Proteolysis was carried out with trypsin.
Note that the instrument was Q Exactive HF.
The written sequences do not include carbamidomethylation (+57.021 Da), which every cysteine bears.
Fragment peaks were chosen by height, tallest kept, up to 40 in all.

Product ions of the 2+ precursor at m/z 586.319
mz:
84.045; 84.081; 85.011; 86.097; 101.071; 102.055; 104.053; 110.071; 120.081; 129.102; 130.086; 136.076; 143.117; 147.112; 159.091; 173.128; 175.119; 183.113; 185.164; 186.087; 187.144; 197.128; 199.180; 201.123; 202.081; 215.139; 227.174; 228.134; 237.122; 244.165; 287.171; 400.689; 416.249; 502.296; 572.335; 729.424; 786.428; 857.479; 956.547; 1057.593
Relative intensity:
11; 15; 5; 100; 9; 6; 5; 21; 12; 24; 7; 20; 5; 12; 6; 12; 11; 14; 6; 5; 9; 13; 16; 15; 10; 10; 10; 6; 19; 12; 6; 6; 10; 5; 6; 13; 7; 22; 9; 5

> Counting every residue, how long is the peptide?
Residues: 13.

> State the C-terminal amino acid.
K, that is, lysine.

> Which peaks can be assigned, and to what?
147.11 y1 +K, 244.17 y2 +P, 572.34 y6, 786.43 y8 +DV, 857.48 y9 +A, 202.08 b3 +SGG, 129.10 y1-H2O, 130.09 y1-NH3, 228.13 int. GGL, 84.08 Imm-K-NH3, 86.10 Imm-L/I

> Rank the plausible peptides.
SGGLADVAGSLPK [firm, 99%]

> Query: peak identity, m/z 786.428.
It is y8 at m/z 786.428: the last 8 residues (DVAGSLPK), charge 1+.

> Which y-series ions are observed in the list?
y1, y2, y6, y8 and y9.